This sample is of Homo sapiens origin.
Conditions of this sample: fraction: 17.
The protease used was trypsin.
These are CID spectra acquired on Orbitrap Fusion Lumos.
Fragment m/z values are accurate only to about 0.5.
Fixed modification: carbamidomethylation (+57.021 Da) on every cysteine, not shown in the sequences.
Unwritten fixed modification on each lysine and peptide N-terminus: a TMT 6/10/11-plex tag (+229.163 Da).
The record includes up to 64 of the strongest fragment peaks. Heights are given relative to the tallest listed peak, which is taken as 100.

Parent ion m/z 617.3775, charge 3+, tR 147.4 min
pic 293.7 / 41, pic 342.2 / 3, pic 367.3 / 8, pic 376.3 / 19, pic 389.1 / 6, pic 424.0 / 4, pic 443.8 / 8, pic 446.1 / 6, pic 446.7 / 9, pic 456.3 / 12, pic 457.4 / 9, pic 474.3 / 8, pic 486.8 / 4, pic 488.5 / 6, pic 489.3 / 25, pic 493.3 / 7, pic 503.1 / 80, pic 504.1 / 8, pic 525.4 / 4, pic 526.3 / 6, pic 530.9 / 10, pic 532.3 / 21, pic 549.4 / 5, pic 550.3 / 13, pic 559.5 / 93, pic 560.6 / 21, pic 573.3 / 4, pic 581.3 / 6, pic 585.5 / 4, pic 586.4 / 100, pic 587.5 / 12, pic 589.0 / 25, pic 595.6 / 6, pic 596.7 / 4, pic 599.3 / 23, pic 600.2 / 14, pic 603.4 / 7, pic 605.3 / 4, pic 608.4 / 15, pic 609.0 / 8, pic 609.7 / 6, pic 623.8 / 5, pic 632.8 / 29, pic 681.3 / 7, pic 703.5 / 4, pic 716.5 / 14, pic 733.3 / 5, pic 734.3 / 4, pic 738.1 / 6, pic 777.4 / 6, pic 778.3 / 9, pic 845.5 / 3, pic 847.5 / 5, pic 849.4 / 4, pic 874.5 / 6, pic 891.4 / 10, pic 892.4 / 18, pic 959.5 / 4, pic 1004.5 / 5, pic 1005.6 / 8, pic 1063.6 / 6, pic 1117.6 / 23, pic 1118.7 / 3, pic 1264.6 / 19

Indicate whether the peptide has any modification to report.
No modifications to list.

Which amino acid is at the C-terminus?
K (lysine).

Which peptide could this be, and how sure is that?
{"LFILGTEGGFPLK": "98%"}

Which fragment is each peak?
376.3,y1
489.3,y2
586.4,y3
293.7,y3 2+
733.3,y4
367.3,y4 2+
847.5,y6
603.4,b3
716.5,b4
874.5,b6
1117.6,b9
559.5,b9 2+
1264.6,b10
632.8,b10 2+
738.1,b12 2+
959.5,y7-NH3
493.3,b7-H2O 2+
550.3,b9-H2O 2+
587.5,y3 isotope
1118.7,b9 isotope

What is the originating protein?
Cytoplasmic dynein 2 intermediate chain 2 (DYNC2I2, Q96EX3), residues 349 to 361.

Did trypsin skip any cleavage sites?
No.

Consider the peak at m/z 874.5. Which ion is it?
m/z: 874.5 | Ion: b6 | Description: the first 6 residues (LFILGT), charge 1+